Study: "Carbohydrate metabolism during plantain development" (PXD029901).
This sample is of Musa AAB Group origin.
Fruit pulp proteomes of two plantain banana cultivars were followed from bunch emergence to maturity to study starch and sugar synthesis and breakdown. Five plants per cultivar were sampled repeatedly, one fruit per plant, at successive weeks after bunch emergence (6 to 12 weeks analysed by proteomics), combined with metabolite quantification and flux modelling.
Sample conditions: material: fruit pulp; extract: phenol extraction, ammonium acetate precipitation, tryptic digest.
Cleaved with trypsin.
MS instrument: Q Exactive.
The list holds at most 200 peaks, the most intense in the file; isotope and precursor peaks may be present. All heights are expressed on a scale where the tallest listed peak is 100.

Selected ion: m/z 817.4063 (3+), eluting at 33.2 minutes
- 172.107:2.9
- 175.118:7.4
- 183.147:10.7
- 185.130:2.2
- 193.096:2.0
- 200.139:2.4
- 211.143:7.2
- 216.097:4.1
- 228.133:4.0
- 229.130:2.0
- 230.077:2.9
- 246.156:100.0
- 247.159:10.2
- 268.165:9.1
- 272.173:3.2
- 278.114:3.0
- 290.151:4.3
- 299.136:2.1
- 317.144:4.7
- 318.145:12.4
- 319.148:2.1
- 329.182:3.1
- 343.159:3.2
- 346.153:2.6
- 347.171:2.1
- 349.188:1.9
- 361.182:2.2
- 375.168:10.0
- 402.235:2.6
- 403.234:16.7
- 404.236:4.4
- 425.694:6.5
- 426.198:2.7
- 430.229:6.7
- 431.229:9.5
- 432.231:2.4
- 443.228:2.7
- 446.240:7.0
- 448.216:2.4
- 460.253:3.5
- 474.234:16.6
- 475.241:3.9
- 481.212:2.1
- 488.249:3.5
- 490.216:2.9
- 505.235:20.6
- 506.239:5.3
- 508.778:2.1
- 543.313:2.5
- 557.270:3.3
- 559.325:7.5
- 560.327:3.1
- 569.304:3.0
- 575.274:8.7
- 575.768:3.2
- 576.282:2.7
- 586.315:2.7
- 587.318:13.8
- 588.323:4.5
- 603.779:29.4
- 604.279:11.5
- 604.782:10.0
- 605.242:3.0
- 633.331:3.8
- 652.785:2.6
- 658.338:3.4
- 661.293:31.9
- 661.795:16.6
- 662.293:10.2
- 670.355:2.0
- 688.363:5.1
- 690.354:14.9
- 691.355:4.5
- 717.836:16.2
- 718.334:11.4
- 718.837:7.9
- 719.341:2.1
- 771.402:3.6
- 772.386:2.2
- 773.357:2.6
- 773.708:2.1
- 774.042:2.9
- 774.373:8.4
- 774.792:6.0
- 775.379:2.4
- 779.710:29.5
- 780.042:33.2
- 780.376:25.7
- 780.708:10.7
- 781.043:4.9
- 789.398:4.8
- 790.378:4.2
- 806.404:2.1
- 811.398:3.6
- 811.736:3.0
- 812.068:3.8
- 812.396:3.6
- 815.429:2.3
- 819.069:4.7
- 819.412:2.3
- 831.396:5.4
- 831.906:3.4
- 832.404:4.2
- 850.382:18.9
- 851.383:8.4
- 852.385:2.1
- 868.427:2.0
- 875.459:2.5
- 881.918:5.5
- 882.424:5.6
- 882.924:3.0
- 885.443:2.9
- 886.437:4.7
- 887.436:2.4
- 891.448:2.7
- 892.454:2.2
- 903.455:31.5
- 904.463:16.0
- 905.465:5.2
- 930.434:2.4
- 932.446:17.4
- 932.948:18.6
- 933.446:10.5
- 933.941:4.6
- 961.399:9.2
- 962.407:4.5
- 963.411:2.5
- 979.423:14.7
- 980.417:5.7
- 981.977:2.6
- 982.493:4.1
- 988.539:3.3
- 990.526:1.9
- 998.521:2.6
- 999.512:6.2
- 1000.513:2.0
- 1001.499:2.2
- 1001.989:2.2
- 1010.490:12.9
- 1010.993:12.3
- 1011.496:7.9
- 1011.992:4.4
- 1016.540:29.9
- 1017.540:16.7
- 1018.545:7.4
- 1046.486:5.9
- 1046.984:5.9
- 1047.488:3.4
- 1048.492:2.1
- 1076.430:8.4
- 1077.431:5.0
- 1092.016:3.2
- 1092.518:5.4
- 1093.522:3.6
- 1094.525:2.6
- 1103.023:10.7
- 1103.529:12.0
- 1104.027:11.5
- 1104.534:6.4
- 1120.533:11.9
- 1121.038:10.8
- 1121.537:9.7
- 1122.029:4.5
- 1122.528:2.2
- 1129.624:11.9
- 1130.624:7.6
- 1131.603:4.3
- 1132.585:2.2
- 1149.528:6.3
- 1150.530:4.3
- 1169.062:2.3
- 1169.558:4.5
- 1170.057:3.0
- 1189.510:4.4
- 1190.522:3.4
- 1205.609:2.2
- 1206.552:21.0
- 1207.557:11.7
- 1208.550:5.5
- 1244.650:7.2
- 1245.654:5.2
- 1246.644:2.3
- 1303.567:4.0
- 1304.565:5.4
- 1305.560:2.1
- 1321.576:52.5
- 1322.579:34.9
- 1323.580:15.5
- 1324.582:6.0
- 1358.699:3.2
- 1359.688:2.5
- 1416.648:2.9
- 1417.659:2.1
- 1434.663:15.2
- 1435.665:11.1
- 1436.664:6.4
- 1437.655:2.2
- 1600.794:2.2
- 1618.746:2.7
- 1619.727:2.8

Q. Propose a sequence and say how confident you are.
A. LPGYGVTTNIIN[Deamidated]GGLEC[Carbamidomethyl]GKGSDAR
Reliability: 0.99

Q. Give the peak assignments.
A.
175.12 → y1
183.15 → a2
200.14 → internal-NI-CO
211.14 → b2
216.10 → y4-NH3^2
228.13 → internal-NI
229.13 → y2-NH3
230.08 → internal-N[Deamidated]GG
246.16 → y2
247.16 → y2+i
268.17 → b3
278.11 → internal-GYG
299.14 → internal-TTN-H2O
317.14 → internal-TTN
318.15 → internal-PGY
319.15 → internal-PGY+i
329.18 → internal-TNI
343.16 → internal-IN[Deamidated]GG
346.15 → internal-C[Carbamidomethyl]GK
361.18 → y3
375.17 → internal-PGYG
403.23 → a4
404.24 → a4+i
425.69 → y8^2
426.20 → y8^2+i
430.23 → internal-TTNI
431.23 → b4
432.23 → b4+i
448.22 → y4
460.25 → a5
474.23 → internal-PGYGV
475.24 → internal-PGYGV+i
481.21 → y9-H2O^2
488.25 → b5
490.22 → y9^2
505.24 → y5
506.24 → y5+i
559.33 → a6
560.33 → a6+i
569.30 → b6-H2O
575.27 → y11^2
587.32 → b6
588.32 → b6+i
603.78 → y12^2
604.28 → y12^2+i
604.78 → y12^2+2i
633.33 → y6
652.79 → y13-NH3^2
661.29 → y13^2
661.80 → y13^2+i
662.29 → y13^2+2i
670.36 → b7-H2O
688.36 → b7
690.35 → y7
691.36 → y7+i
717.84 → y14^2
718.33 → y14^2+i
718.84 → y14^2+2i
719.34 → y14^2+3i
771.40 → b8-H2O
774.37 → y15^2
779.71 → y23^3
780.04 → y23^3+i
780.38 → y23^3+2i
780.71 → y23^3+3i
811.40 → parent-H2O^3
811.74 → parent-H2O^3+i
812.07 → parent-H2O^3+2i
812.40 → parent-H2O^3+3i
831.40 → y16^2
850.38 → y8
851.38 → y8+i
852.39 → y8+2i
875.46 → a9
881.92 → y17^2
882.42 → y17^2+i
882.92 → y17^2+2i
885.44 → b9-H2O
886.44 → b9-NH3
887.44 → b9-NH3+i
903.46 → b9
904.46 → b9+i
905.47 → b9+2i
932.45 → y18^2
932.95 → y18^2+i
933.45 → y18^2+2i
933.94 → y18^2+3i
979.42 → y9
981.98 → y19^2
988.54 → a10
998.52 → b10-H2O
999.51 → b10-NH3
1000.51 → b10-NH3+i
1001.99 → b20^2
1010.49 → y20^2
1010.99 → y20^2+i
1011.50 → y20^2+2i
1011.99 → y20^2+3i
1016.54 → b10
1017.54 → b10+i
1018.55 → b10+2i
1092.02 → y21^2
1092.52 → y10
1093.52 → y10+i
1094.53 → y10+2i
1103.02 → b22^2
1103.53 → b22^2+i
1104.03 → b22^2+2i
1104.53 → b22^2+3i
1120.53 → y22^2
1121.04 → y22^2+i
1121.54 → y22^2+2i
1129.62 → b11
1130.62 → b11+i
1149.53 → y11
1150.53 → y11+i
1169.06 → y23^2
1169.56 → y23^2+i
1170.06 → y23^2+2i
1206.55 → y12
1207.56 → y12+i
1208.55 → y12+2i
1244.65 → b12
1245.65 → b12+i
1303.57 → y13-H2O
1304.57 → y13-H2O+i
1305.56 → y13-H2O+2i
1321.58 → y13
1322.58 → y13+i
1323.58 → y13+2i
1324.58 → y13+3i
1358.70 → b14
1416.65 → y14-H2O
1417.66 → y14-H2O+i
1434.66 → y14
1435.67 → y14+i
1436.66 → y14+2i
1437.66 → y14+3i